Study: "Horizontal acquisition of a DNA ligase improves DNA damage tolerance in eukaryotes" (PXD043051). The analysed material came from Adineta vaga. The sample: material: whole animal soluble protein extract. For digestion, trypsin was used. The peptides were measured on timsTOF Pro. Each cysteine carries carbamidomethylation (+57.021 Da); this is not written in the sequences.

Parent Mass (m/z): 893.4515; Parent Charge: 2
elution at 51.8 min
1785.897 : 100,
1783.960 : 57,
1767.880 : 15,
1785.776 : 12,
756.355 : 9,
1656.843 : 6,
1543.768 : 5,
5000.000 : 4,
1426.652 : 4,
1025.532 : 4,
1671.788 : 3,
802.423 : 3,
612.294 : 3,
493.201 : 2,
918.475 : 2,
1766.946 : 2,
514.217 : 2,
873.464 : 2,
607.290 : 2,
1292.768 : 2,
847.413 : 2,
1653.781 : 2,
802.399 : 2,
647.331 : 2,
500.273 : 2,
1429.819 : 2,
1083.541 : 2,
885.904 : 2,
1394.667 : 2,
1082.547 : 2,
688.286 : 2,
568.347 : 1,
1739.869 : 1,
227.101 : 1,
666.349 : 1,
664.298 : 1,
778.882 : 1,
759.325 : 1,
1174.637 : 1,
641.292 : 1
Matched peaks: y5 (607.290), y9 (1082.547), y13 (1543.768), y14 (1656.843), b4 (500.273), parent (1785.897), y9 M+1 (1083.541)
Top candidate: ELKEGFVNYVEETTK (high, 90%)
PTMs: none; Elemental formula: C80H124N18O28; Monoisotopic mass: 1784.8832 Da; Bonds covered: 5 of 14; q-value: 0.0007; Precursor neutral mass: 1784.888 Da